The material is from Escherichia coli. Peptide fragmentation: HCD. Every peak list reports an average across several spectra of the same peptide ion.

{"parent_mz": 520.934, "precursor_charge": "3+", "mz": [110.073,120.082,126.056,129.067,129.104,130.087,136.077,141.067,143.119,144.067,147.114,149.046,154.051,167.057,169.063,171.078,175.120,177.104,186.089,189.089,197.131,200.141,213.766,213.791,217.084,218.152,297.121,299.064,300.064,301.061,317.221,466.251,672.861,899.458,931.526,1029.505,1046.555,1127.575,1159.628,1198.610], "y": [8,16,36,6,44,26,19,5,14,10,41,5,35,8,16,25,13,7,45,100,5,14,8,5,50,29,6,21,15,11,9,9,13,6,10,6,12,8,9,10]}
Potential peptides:
- SEGQIDTLRDEVAK (prob. 99%)
Modified residues: none | Monoisotopic mass: 1559.7791 Da | Explained intensity: 55% | Cleavages seen: 7 of 13 | Species: Escherichia coli
Explained peaks:
* 129.104 = y1-H2O
* 130.087 = y1-NH3
* 147.114 = y1
* 186.089 = GQ internal
* 189.089 = a2
* 200.141 = y2-H2O
* 217.084 = b2
* 218.152 = y2
* 317.221 = y3
* 672.861 = y12(2+)
* 931.526 = y8
* 1046.555 = y9
* 1159.628 = y10